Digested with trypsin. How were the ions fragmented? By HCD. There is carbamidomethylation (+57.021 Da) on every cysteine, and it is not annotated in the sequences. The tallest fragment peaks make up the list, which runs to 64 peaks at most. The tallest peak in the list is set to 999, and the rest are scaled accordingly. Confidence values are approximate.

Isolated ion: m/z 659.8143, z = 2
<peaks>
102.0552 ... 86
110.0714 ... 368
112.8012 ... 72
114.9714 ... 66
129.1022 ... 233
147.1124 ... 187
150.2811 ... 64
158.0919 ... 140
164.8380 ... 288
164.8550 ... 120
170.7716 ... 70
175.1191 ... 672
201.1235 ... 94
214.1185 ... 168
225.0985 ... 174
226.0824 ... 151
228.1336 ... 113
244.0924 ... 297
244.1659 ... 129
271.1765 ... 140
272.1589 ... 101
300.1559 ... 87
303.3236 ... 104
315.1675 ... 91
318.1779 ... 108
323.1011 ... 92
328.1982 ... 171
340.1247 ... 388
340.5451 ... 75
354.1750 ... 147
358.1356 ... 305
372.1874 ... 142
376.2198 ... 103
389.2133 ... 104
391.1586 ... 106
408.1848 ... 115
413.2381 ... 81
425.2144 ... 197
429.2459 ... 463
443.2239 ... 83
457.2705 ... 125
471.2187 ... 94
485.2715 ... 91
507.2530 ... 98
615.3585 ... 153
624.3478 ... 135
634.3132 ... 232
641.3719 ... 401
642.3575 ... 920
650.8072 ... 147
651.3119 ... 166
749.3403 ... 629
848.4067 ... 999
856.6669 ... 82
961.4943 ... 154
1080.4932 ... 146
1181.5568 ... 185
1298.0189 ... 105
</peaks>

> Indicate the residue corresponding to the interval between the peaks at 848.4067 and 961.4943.
The residue mass of leucine or isoleucine (L/I) is 113.0841, which matches the gap of 113.0876.

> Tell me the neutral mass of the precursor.
1317.614 Da, calculated as (m/z − 1.00728) × 2.

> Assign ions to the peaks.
{"147.1124": "y1", "318.1779": "y3", "389.2133": "y4", "634.3132": "y7", "749.3403": "y8", "848.4067": "y9", "961.4943": "y10", "244.0924": "b2", "358.1356": "b3", "471.2187": "b4", "129.1022": "y1-H2O", "372.1874": "y4-NH3", "443.2239": "y5-NH3", "226.0824": "b2-H2O", "340.1247": "b3-H2O", "102.0552": "a1", "650.8072": "precursor-H2O^2", "651.3119": "precursor-H2O^2+i"}

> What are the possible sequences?
ENNIVDSSAAGNK
Posterior probability: 99%

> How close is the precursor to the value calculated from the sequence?
Error in ppm: -1.5 (calculated m/z 659.8153).

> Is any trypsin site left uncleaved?
It has none.

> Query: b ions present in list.
b2, b3 and b4.